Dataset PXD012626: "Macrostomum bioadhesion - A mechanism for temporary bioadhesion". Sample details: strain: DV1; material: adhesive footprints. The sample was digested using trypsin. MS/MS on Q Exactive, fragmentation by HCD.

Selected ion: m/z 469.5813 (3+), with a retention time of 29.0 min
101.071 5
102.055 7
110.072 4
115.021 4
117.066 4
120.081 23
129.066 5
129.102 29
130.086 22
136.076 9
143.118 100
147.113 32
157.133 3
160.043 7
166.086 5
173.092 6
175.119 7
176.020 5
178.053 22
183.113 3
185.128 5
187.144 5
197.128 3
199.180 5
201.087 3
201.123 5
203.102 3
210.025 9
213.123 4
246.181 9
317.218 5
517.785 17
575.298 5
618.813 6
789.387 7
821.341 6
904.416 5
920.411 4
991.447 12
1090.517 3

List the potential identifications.
1) [Carbamidomethyl]-LSDFRADEVAVK 85%
2) something unlisted 15%

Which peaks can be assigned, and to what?
ion	m/z
a1	143.118
y1	147.113
y1-H2O	129.102
F immonium	120.081
y1-NH3	130.086
y9++	517.785
b8	991.447
y2	246.181
E immonium	102.055
y11++	618.813
y3	317.218
y10++	575.298
b9	1090.517

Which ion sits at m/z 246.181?
Assignment for m/z 246.181: y2, i.e. the last 2 residues (VK), charge 1+.

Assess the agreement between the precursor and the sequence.
Expected m/z 469.5807; deviation +1.4 ppm.

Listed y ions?
y1, y2, y3, y9, y10 and y11.